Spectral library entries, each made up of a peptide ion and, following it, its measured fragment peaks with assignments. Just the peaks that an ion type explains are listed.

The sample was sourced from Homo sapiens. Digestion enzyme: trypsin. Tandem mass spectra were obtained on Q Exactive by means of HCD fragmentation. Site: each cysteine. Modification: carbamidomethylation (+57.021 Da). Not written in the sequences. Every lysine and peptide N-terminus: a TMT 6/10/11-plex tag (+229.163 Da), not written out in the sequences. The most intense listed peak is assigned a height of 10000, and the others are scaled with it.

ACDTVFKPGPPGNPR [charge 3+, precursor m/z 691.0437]
- [120.081, 752] immonium F
- [158.092, 682] y1-NH3
- [175.118, 1045] y1
- [230.170, 10000] tag ion
- [255.145, 942] y2-NH3
- [272.171, 361] y2
- [273.212, 765] a1
- [301.208, 1221] b1
- [576.265, 2038] b3
- [620.317, 695] y6-NH3
- [637.343, 793] y6
- [640.857, 3199] b7++
- [677.314, 895] b4
- [717.895, 1284] b9++
- [776.379, 1022] b5
- [791.415, 5422] y8
- [843.443, 876] b12++
- [900.472, 755] b13++
- [923.442, 946] b6
ID confidence: 0.99

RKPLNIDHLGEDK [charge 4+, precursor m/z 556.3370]
- [110.072, 6122] immonium H
- [187.071, 188] int(GE)
- [230.170, 4356] tag ion
- [356.575, 242] b5+++
- [363.756, 267] b2-NH3++
- [372.270, 194] b2++
- [376.276, 4406] y1
- [386.269, 251] b1
- [432.612, 9942] b7+++
- [478.299, 2325] b8+++
- [491.304, 2116] y2
- [525.844, 606] b5-NH3++
- [534.359, 1670] b5++
- [552.080, 233] precursor-NH3++++
- [590.899, 467] b6++
- [602.335, 249] y3-H2O
- [620.345, 1320] y3
- [639.902, 1911] b7-NH3++
- [648.414, 10000] b7++
- [659.353, 242] y4-H2O
- [677.367, 9135] y4
- [707.932, 667] b8-H2O++
- [708.432, 714] b8-NH3++
- [716.944, 1941] b8++
- [790.451, 1957] y5
ID confidence: 0.99

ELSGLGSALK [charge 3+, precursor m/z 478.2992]
- [102.055, 720] immonium E
- [117.066, 115] int(SG-CO)
- [143.118, 132] int(GL-CO)
- [145.061, 408] int(SG)
- [159.077, 322] int(SA)
- [171.113, 257] int(GL)
- [230.171, 3604] tag ion
- [331.219, 408] a1
- [359.214, 1758] b1
- [376.277, 10000] y1
- [444.305, 333] a2
- [472.298, 1127] b2
- [489.362, 5264] y2
- [531.334, 326] a3
- [541.319, 402] b3-H2O
- [559.330, 1978] b3
- [588.355, 523] a4
- [598.341, 944] b4-H2O
- [616.352, 8262] b4
- [647.432, 541] y4
- [701.441, 1093] a5
- [704.453, 931] y5
- [729.436, 1572] b5
- [786.458, 1617] b6
- [855.480, 1048] b7-H2O
- [873.492, 721] b7
ID confidence: 0.99

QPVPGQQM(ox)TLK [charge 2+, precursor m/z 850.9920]
- [101.071, 268] immonium Q
- [169.134, 645] int(PV-CO)
- [197.128, 275] int(PV)
- [230.170, 7681] tag ion
- [283.140, 1014] int(PGQ)
- [330.234, 4607] a1
- [358.229, 10000] b1
- [376.276, 2786] y1
- [411.198, 792] int(PGQQ)
- [455.281, 2300] b2
- [489.360, 2227] y2
- [526.355, 2878] a3
- [542.321, 1149] y8-CH4SO++
- [554.350, 5220] b3
- [573.380, 359] y3-NH3
- [574.322, 1267] y8++
- [590.408, 1521] y3
- [673.446, 1422] y4-CH4SO
- [801.505, 859] y5-CH4SO
- [818.994, 5889] precursor-CH4SO++
- [836.479, 581] b6
- [986.585, 500] y7-CH4SO
- [1083.636, 7305] y8-CH4SO
- [1147.633, 1558] y8
- [1279.757, 3274] y10-CH4SO
- [1343.760, 709] y10
ID confidence: 0.99